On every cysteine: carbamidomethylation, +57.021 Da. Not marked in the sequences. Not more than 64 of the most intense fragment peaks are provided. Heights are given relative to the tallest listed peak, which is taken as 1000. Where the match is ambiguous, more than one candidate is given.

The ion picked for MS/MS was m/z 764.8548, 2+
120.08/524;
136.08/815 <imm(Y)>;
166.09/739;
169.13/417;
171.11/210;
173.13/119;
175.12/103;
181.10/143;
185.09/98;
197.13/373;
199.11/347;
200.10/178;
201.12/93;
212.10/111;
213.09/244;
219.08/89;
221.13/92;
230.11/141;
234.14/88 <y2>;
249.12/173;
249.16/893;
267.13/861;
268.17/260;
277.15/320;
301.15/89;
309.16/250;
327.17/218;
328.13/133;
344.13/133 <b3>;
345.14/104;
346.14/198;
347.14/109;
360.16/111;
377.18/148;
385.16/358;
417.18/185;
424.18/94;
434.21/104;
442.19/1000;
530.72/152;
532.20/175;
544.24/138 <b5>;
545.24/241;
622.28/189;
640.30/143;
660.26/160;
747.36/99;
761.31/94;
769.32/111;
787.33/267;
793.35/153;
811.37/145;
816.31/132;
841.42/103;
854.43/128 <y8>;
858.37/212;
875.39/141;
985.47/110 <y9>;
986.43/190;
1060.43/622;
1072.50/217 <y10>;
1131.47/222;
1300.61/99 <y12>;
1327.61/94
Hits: {"MPDLSMTYDAGLSK": "75%"}

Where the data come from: The sample comes from Olea europaea subsp. europaea. Conditions of this sample: strain: cultivar Galega vulgar, embryogenic line; material: conditioned culture medium (secretome). Proteins were digested with trypsin. Data acquired on Orbitrap Exploris 240.